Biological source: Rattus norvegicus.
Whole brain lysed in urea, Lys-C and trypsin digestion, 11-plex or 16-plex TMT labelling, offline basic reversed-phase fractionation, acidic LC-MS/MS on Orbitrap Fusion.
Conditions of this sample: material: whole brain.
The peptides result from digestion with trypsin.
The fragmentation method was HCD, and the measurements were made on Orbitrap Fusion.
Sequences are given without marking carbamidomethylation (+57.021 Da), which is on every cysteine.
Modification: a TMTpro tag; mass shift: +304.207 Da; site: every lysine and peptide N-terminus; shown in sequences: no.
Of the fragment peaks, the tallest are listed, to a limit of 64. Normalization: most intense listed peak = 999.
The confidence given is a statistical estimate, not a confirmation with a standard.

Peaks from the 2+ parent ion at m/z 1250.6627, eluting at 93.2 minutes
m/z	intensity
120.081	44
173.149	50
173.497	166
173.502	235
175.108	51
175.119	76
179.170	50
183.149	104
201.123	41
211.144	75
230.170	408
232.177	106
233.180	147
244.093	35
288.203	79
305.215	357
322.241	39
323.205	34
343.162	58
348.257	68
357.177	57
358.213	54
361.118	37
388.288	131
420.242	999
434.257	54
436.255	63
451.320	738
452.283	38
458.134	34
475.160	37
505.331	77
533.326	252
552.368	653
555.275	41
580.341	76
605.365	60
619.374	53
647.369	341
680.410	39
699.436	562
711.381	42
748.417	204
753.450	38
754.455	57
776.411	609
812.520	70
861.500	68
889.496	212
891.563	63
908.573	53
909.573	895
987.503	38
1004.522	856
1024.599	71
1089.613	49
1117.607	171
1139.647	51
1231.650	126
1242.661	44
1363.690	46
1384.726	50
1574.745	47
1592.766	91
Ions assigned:
  451.320 y1
  552.368 y2
  699.436 y3
  812.520 y4
  909.573 y5
  1024.599 y6
  420.242 b1
  533.326 b2
  647.369 b3
  776.411 b4
  889.496 b5
  1004.522 b6
  1117.607 b7
  1231.650 b8
  891.563 y5-H2O
  987.503 b6-NH3
  1574.745 b11-NH3
  505.331 a2
  619.374 a3
  748.417 a4
  861.500 a5
  1089.613 a7
  183.149 int. PL-CO
  211.144 int. PL
  244.093 int. NE
  343.162 int. DIN
  357.177 int. INE
  358.213 int. PLF
  361.118 int. MND
  475.160 int. NMND
  120.081 Imm-F
  305.215 whole tag
Best match: DINEIDINMNDPLFTK, firm
Mods: only the fixed ones
Molecular formula: C98[13C]14H180N22[15N]4O35S
Calculated monoisotopic mass: 2499.3176 Da
Explained intensity: 76%
Bond coverage: 14 of 15
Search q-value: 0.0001
From protein: Neuroendocrine convertase 2 (Pcsk2, P28841)
Taxon: Rattus norvegicus
Measured neutral mass: 2499.311 Da
Order not shown by the fragments: M9-N10